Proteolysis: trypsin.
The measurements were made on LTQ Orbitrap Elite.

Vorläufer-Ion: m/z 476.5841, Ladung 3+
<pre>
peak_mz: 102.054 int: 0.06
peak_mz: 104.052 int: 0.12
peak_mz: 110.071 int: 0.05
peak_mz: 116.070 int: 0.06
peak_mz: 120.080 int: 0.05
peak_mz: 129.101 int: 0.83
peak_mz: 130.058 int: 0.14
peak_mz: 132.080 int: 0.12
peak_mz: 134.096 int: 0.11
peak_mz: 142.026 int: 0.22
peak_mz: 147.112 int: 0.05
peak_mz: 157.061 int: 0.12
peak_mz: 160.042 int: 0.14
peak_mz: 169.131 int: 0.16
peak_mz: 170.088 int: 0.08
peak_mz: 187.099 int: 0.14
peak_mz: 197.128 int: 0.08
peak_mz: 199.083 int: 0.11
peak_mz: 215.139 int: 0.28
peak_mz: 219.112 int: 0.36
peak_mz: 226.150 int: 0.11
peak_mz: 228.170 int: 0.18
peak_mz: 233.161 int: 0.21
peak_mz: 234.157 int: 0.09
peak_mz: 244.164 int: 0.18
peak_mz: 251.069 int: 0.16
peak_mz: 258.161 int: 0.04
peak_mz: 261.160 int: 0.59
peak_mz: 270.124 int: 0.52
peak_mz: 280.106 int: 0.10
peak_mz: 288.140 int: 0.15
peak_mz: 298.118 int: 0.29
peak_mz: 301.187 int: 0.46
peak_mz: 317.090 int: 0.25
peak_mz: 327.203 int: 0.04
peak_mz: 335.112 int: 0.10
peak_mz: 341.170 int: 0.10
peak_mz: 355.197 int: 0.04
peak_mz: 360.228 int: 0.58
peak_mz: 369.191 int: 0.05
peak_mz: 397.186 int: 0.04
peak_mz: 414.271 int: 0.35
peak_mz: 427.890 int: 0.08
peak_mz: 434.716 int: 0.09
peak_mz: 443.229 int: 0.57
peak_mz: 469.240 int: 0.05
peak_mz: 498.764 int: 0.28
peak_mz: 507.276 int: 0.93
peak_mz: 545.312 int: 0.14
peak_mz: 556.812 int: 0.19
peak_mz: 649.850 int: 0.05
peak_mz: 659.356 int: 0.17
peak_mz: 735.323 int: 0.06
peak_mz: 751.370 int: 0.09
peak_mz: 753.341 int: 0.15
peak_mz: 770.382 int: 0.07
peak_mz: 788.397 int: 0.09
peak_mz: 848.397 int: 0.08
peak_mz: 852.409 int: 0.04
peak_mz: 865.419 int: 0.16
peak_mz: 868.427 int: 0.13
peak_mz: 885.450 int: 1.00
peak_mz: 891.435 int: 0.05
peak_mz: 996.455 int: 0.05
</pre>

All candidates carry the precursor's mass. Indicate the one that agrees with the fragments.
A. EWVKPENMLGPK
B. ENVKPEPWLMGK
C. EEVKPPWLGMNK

Option A: EWVKPENMLGPK.

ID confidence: near certain
Marked peaks: 102.054 is a_1, 104.052 is M immonium, 129.101 is y_1-H2O, 147.112 is y_1, 228.170 is int(VK), 244.164 is y_2, 298.118 is b_2-H2O, 301.187 is y_3, 355.197 is int(KPE), 397.186 is b_3-H2O, 414.271 is y_4, 434.716 is y_8-NH3++, 443.229 is y_8++, 469.240 is int(KPEN), 498.764 is y_9-NH3++, 507.276 is y_9++, 545.312 is y_5, 556.812 is y_10++, 649.850 is y_11++, 659.356 is y_6, 751.370 is b_6-H2O, 770.382 is y_7-H2O, 788.397 is y_7, 865.419 is b_7-H2O, 868.427 is y_8-NH3, 885.450 is y_8, 996.455 is b_8-H2O